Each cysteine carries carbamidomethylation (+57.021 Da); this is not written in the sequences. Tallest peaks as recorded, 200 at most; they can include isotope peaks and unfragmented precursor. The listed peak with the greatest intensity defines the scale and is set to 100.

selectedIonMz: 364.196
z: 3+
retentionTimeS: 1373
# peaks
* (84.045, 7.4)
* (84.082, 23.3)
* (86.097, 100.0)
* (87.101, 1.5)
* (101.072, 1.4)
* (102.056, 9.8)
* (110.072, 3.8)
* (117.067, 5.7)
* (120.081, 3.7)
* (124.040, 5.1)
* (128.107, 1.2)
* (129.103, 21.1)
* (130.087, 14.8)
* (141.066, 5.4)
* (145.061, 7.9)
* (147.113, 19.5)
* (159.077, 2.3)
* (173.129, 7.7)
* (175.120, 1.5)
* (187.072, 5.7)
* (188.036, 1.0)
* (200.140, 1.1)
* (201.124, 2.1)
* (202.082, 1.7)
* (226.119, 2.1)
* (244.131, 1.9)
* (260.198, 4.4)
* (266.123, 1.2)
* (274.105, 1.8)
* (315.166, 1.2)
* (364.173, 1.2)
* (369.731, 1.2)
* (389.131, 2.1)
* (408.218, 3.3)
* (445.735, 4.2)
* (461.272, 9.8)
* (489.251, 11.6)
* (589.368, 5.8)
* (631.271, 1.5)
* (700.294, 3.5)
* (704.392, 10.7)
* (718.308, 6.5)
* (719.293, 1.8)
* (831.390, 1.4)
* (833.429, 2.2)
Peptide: LSGEDKSNIK (confidence 0.99)
Explained intensity: 87%
Bond coverage: 8 of 9
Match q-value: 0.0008
Cleavage: one end was not made by the enzyme
Peak identities: Imm-E-H2O (84.05), Imm-K-NH3 (84.08), Imm-L/I (86.10), Imm-L/I M+1 (87.10), Imm-E (102.06), internal-SG-CO (117.07), y1-H2O (129.10), y1-NH3 (130.09), internal-SG (145.06), y1 (147.11), internal-GE-CO (159.08), a2 (173.13), internal-GE (187.07), b2 (201.12), internal-SN (202.08), internal-DK (244.13), y2 (260.20), internal-SGE (274.11), internal-SNI (315.17), internal-SGED (389.13), y7-H2O++ (408.22), y8++ (445.74), y4 (461.27), y9++ (489.25), y5 (589.37), y6 (704.39), b8 (831.39), y7 (833.43)

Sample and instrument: The enzyme used for digestion was trypsin. Spectra were acquired on Q Exactive Plus.